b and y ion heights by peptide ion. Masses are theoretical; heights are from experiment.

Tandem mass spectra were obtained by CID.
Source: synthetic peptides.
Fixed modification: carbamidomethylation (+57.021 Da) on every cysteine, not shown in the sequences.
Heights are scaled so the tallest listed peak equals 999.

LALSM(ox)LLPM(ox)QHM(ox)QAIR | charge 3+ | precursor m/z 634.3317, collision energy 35
(180.124,11) "y3++"
(185.128,17) "b2"
(244.153,22) "y4++"
(288.203,27) "y2"
(298.213,42) "b3"
(359.240,13) "y3"
(385.245,28) "b4"
(386.200,16) "y6++"
(450.229,36) "y7++"
(487.299,30) "y4"
(523.747,38) "y8++"
(532.280,67) "b5"
(572.273,999) "y9++"
(628.816,43) "y10++"
(634.331,1) "b11++"
(634.334,1) "y5"
(645.364,49) "b6"
(685.358,274) "y11++"
(707.848,31) "b12++"
(758.448,281) "b7"
(758.875,281) "y12++"
(771.393,33) "y6"
(802.391,576) "y13++"
(807.396,35) "b14++"
(855.501,31) "b8"
(858.933,260) "y14++"
(863.938,39) "b15++"
(894.452,110) "y15++"
(899.452,5) "y7"
(1002.536,6) "b9"
(1046.487,2) "y8"
(1130.595,7) "b10"
(1143.540,7) "y9"

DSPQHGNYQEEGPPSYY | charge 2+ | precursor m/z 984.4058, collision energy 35
(300.119,2) "b3"
(345.145,37) "y2"
(428.178,10) "b4"
(432.177,25) "y3"
(450.186,23) "b8++"
(514.215,1) "b9++"
(529.229,113) "y4"
(565.237,38) "b5"
(622.258,17) "b6"
(626.282,893) "y5"
(643.258,3) "b11++"
(671.768,12) "b12++"
(683.304,544) "y6"
(720.295,44) "b13++"
(736.301,123) "b7"
(768.821,80) "b14++"
(770.821,9) "y13++"
(812.337,470) "b15++"
(812.346,470) "y7"
(883.376,679) "y15++"
(893.869,953) "b16++"
(899.364,300) "b8"
(926.892,96) "y16++"
(941.389,227) "y8"
(1027.423,435) "b9"
(1069.447,184) "y9"
(1156.465,472) "b10"
(1232.511,85) "y10"
(1285.508,999) "b11"
(1342.529,942) "b12"
(1346.554,11) "y11"
(1403.575,66) "y12"
(1439.582,116) "b13"
(1536.635,9) "b14"
(1540.634,34) "y13"
(1623.667,49) "b15"
(1668.693,3) "y14"
(1765.745,1) "y15"
(1786.730,1) "b16"

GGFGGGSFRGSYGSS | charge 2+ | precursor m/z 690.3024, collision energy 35
(250.103,35) "y3"
(262.119,26) "b3"
(319.140,57) "b4"
(357.164,26) "y7++"
(376.162,45) "b5"
(412.196,9) "b9++"
(413.167,139) "y4"
(433.183,28) "b6"
(474.215,10) "y9++"
(484.223,66) "b11++"
(500.199,31) "y5"
(520.215,57) "b7"
(531.236,19) "y11++"
(557.220,370) "y6"
(559.747,180) "y12++"
(565.754,168) "b12++"
(594.265,222) "b13++"
(633.281,224) "y13++"
(637.781,999) "b14++"
(661.792,176) "y14++"
(667.283,56) "b8"
(713.321,201) "y7"
(823.385,328) "b9"
(860.390,255) "y8"
(880.406,87) "b10"
(947.422,181) "y9"
(967.438,495) "b11"
(1004.443,187) "y10"
(1061.465,236) "y11"
(1118.486,183) "y12"
(1130.501,514) "b12"
(1187.523,229) "b13"
(1274.555,11) "b14"

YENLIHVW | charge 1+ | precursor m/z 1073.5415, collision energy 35
(304.166,2) "y2"
(407.156,15) "b3"
(441.224,145) "y3"
(520.240,32) "b4"
(554.309,23) "y4"
(633.324,48) "b5"
(667.393,8) "y5"
(770.383,350) "b6"
(781.436,37) "y6"
(869.452,999) "b7"
(910.478,5) "y7"

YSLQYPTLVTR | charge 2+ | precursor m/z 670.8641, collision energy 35
(251.103,25) "b2"
(276.167,51) "y2"
(295.187,1) "y5++"
(343.713,12) "y6++"
(364.187,15) "b3"
(375.235,49) "y3"
(425.245,9) "y7++"
(488.319,17) "y4"
(489.274,17) "y8++"
(492.245,160) "b4"
(545.816,174) "y9++"
(589.332,43) "y10++"
(589.367,43) "y5"
(655.309,232) "b5"
(686.420,999) "y6"
(752.361,12) "b6"
(849.483,731) "y7"
(853.409,6) "b7"
(966.493,30) "b8"
(977.541,229) "y8"
(1065.562,44) "b9"
(1090.625,44) "y9"
(1166.609,11) "b10"
(1177.658,11) "y10"

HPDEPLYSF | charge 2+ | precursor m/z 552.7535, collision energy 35
(166.086,158) "y1"
(235.119,63) "b2"
(240.098,5) "b4++"
(253.118,619) "y2"
(345.166,14) "b6++"
(350.146,1) "b3"
(416.182,175) "y3"
(426.698,120) "b7++"
(470.214,462) "b8++"
(479.188,166) "b4"
(529.266,70) "y4"
(576.241,17) "b5"
(626.318,81) "y5"
(689.325,238) "b6"
(755.361,3) "y6"
(852.389,999) "b7"
(870.388,16) "y7"
(939.421,394) "b8"
(967.441,3) "y8"

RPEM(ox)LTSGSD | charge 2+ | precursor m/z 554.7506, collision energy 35
(221.077,76) "y2"
(254.161,35) "b2"
(278.098,54) "y3"
(322.165,1) "b5++"
(365.130,149) "y4"
(372.689,3) "b6++"
(383.204,18) "b3"
(416.205,4) "b7++"
(444.716,40) "b8++"
(466.178,141) "y5"
(488.232,999) "b9++"
(530.239,54) "b4"
(579.262,40) "y6"
(643.323,150) "b5"
(726.297,27) "y7"
(744.371,428) "b6"
(831.403,224) "b7"
(855.340,26) "y8"
(888.424,203) "b8"
(952.393,1) "y9"
(975.456,61) "b9"

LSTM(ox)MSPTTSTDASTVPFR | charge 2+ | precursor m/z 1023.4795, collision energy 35
(302.171,32) "b3"
(322.187,74) "y2"
(419.240,538) "y3"
(449.206,31) "b4"
(497.254,20) "y9++"
(518.309,139) "y4"
(580.247,28) "b5"
(591.293,46) "y11++"
(619.356,205) "y5"
(641.817,9) "y12++"
(667.279,63) "b6"
(690.344,23) "y13++"
(706.388,107) "y6"
(733.860,7) "y14++"
(764.332,11) "b7"
(777.425,162) "y7"
(799.380,5) "y15++"
(865.379,22) "b8"
(872.898,27) "y16++"
(892.452,168) "y8"
(923.422,67) "y17++"
(966.427,38) "b9"
(966.938,38) "y18++"
(993.500,135) "y9"
(1053.459,8) "b10"
(1080.532,186) "y10"
(1154.507,23) "b11"
(1181.580,128) "y11"
(1269.534,66) "b12"
(1282.627,45) "y12"
(1340.571,34) "b13"
(1379.680,999) "y13"
(1427.603,49) "b14"
(1466.712,342) "y14"
(1528.651,38) "b15"
(1597.753,95) "y15"
(1627.719,367) "b16"
(1845.836,1) "y17"
(1871.840,21) "b18"